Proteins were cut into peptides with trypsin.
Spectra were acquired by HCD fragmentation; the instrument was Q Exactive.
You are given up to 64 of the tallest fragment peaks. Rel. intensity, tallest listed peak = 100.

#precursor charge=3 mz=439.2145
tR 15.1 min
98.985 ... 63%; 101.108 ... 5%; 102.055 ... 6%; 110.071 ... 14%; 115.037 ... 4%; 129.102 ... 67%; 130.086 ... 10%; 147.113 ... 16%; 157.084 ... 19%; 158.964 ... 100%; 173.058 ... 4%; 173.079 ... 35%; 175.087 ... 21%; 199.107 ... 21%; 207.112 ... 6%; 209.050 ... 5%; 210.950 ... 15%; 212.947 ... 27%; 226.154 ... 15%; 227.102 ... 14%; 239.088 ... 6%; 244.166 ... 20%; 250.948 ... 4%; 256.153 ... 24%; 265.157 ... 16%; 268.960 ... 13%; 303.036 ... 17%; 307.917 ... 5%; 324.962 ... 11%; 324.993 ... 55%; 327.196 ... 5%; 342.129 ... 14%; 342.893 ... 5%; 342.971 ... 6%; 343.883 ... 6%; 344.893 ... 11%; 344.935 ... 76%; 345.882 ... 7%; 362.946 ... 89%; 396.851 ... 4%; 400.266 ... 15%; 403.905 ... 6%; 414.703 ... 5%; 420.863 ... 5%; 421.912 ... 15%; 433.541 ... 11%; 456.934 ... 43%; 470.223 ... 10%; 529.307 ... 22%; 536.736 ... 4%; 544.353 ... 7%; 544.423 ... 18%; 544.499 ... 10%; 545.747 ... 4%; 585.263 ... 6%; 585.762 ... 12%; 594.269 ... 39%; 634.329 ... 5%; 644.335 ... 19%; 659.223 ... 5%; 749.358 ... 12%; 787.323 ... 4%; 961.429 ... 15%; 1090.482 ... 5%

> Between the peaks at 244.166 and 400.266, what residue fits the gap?
The gap amounts to 156.100; the matching residue is arginine (R) at residue mass 156.101.

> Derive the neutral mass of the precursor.
(m/z − 1.00728) × 3 = 1314.622 Da.

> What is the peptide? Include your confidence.
KPEDW[Oxidation]DERPK
How sure: 90%
Other contenders: -

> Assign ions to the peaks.
a1 at 101.108 | immonium E at 102.055 | y1-H2O at 129.102 | y1-NH3 at 130.086 | y1 at 147.113 | b2 at 226.154 | b4-NH3++ at 227.102 | y2 at 244.166 | y4-H2O++ at 256.153 | y4++ at 265.157 | internal-PED at 342.129 | y3 at 400.266 | y6-H2O++ at 414.703 | precursor-NH3+++ at 433.541 | b4 at 470.223 | y4 at 529.307 | b8++ at 536.736 | y8++ at 545.747 | b9++ at 585.263 | y9-NH3++ at 585.762 | y9++ at 594.269 | y5 at 644.335 | b6 at 787.323 | y7 at 961.429 | y8 at 1090.482

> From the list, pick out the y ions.
y1, y2, y3, y4, y5, y7, y8 and y9.

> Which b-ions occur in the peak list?
b2, b4, b6, b8 and b9.

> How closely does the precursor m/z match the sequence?
Error in ppm: +0.9 (calculated m/z 439.2141).

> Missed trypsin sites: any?
Missed cleavages: none.